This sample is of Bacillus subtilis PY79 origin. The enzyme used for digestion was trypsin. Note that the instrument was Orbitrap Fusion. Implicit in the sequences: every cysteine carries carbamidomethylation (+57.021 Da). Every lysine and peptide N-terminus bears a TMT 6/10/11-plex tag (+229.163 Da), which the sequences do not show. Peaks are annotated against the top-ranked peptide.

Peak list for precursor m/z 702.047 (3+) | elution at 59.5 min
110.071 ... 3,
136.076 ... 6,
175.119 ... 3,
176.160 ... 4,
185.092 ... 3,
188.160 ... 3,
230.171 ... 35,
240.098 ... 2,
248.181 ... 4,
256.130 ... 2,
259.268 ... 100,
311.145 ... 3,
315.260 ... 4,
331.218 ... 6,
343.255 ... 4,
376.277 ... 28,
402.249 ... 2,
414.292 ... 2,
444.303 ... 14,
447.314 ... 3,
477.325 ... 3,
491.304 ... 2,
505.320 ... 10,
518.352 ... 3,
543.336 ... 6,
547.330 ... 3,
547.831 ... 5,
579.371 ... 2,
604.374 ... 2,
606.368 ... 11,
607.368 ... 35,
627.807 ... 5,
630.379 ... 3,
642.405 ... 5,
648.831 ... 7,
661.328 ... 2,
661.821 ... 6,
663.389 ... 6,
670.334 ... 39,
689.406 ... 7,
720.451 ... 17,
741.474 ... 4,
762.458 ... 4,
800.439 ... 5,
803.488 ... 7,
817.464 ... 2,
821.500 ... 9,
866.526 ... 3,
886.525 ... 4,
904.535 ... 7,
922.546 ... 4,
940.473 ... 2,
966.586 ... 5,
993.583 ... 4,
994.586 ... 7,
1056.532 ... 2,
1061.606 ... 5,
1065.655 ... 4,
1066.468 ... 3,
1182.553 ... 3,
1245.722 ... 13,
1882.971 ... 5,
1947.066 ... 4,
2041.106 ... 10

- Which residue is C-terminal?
  Lysine, i.e. K.

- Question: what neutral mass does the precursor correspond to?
  Neutral mass: 2103.119 Da; formula: (m/z − 1.00728) × 3.

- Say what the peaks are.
  y1+ (376.277), y2+ (505.320), y3+ (606.368), b1+ (331.218), b2+ (444.303), b3+ (607.368), b4+ (720.451), b5+ (821.500), b6+ (922.546), b7+ (993.583), y4-CH4SO+ (689.406), y5-CH4SO+ (817.464), b5-H2O+ (803.488), b6-H2O+ (904.535), a3+ (579.371), immonium Y (136.076), tag ion (230.171)

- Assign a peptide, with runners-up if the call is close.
  TLYITTATEQM[+15.9949]TEK 99%